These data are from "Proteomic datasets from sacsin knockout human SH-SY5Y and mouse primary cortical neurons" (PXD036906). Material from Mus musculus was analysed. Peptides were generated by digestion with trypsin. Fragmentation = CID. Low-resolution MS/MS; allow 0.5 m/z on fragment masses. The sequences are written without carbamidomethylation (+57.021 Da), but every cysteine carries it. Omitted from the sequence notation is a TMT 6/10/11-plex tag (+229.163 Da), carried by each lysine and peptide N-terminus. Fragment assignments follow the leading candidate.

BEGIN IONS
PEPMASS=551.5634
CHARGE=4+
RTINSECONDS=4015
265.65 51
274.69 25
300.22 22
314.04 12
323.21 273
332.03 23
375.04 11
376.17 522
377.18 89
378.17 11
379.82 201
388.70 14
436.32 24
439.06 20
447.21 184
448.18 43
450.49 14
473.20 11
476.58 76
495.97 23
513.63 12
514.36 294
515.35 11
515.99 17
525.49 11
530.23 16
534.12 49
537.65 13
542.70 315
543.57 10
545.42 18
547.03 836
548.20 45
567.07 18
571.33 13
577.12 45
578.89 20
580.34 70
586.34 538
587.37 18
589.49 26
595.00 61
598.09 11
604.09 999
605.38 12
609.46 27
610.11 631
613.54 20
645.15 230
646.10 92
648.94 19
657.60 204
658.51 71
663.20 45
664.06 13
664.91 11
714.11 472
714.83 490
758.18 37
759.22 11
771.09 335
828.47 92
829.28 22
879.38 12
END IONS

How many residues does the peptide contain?
16 residues long.

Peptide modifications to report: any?
No modification to report.

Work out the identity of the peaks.
p-H2O⁴⁺ (547.03), b3 (586.34), y1 (376.17), b11²⁺ (714.83), b12²⁺ (771.09), y4-H2O (645.15), b10²⁺ (657.60), y2 (447.21), b13²⁺ (828.47), y4-H2O isotope (646.10), y1 isotope (377.18), y4 (663.20), y2 isotope (448.18), y3²⁺ (274.69), b8²⁺ (578.89), b3 isotope (587.37), y4 isotope (664.06)

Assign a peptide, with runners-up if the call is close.
1) QEVDRLDASAILDTAK	confident, 99%

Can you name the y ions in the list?
y1, y2, y3 and y4.

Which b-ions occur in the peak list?
b3, b8, b10, b11, b12 and b13.

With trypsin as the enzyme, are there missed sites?
Count: 1. Location: after R5.

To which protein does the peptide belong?
Leucine-rich PPR motif-containing protein, mitochondrial (Lrpprc, Q6PB66), residues 734 to 749.